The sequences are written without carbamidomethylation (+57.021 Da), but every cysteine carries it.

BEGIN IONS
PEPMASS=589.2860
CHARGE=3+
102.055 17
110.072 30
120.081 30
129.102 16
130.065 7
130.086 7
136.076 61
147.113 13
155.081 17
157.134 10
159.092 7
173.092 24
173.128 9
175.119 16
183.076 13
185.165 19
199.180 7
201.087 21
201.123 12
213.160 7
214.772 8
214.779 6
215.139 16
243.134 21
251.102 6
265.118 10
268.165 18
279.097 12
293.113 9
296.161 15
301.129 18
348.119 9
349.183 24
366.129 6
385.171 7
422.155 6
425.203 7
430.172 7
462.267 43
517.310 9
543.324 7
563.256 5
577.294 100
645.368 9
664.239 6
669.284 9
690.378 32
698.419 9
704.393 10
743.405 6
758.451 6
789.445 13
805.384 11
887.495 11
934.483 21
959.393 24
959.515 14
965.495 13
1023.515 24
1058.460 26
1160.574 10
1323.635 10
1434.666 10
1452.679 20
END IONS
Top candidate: EAIEYHSM(+15.99)VLDISSR, firm
Modifications: oxidation on M8
Precursor error: +0.5 ppm
Intensity explained: 68%
Neutral mass: 1764.836 Da
Residues the ladder does not order: E1-A2, S7-M8
Explained peaks: 102.06 = a1, 110.07 = imm H, 136.08 = imm Y, 173.09 = a2, 173.13 = IS-CO internal, 175.12 = y1, 183.08 = b2-H2O, 185.17 = VL-CO internal, 201.09 = b2, 201.12 = IS internal, 213.16 = VL internal, 215.14 = IE-CO internal, 243.13 = IE internal, 265.12 = EY-CO internal, 293.11 = EY internal, 296.16 = b3-H2O, 301.13 = YH internal, 349.18 = y3, 425.20 = b4-H2O, 430.17 = EYH internal, 462.27 = y4, 577.29 = y5, 690.38 = y6, 789.45 = y7, 959.39 = b8-H2O, 959.52 = y9-CH4SO, 1023.52 = y9, 1058.46 = b9-H2O, 1160.57 = y10, 1323.64 = y11, 1434.67 = y12-H2O, 1452.68 = y12

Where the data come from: The sample was sourced from Nicotiana benthamiana. Conditions of this sample: material: leaf; extract: streptavidin-enriched biotinylated proteins; treatment: biotin labelling; method: Q Exactive HF, top7; pooled peak list. Protease: trypsin. The software merged each recognised isotope cluster into one peak at charge 1.